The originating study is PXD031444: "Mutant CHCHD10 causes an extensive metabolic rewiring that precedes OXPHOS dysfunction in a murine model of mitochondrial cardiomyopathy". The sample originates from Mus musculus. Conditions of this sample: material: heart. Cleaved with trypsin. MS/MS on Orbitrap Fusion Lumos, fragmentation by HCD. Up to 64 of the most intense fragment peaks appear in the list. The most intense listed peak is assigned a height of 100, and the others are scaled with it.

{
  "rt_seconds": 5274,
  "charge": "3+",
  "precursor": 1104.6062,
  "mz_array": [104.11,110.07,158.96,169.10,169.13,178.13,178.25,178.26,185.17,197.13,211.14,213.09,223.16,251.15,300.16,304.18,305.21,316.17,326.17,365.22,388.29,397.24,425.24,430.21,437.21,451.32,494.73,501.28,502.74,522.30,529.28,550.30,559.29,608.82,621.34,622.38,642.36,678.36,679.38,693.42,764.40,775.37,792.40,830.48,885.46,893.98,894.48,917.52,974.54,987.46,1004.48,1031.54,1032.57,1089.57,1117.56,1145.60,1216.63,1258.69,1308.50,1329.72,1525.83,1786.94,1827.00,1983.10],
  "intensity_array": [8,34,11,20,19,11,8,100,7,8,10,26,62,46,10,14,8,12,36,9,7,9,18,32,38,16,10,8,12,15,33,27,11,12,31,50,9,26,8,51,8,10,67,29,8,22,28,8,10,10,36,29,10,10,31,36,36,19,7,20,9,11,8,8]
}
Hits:
  HIADLAGNPDLVLPVPAFNVINGGSHAGNK[+304.2071], near certain, 99%
Mods: a TMTpro tag on K30
Formula: C142[13C]7H236N40[15N]2O43
Bond coverage: 21 of 29
Protein match: Beta-enolase (Eno3, P21550)
Location: 133-162
Species: Mus musculus
Fragment assignments:
110.07	H immonium
169.10	internal PA
169.13	internal PV-CO
197.13	internal PV
211.14	internal LP
213.09	internal PD
223.16	a2
251.15	b2
300.16	internal IAD
304.18	b3-H2O
305.21	cleaved tag
316.17	internal PAF
326.17	internal PDL
365.22	internal PVPA
425.24	internal PDLV
430.21	internal PAFN
437.21	b4
451.32	y1
502.74	b10^2
522.30	a5
529.28	internal PAFNV
550.30	b5
559.29	b11^2
608.82	b12^2
621.34	b6
622.38	y3
642.36	internal PAFNVI
678.36	b7
679.38	y11^2
693.42	y4
764.40	a8
775.37	b8-NH3
792.40	b8
830.48	y5
885.46	y15-NH3^2
893.98	y15^2
894.48	y15^2 iso1
917.52	y6
974.54	y7
987.46	b10-NH3
1004.48	b10
1031.54	y8
1089.57	a11
1117.56	b11
1145.60	y9
1216.63	b12
1258.69	y10
1329.72	b13
1525.83	b15
1786.94	y15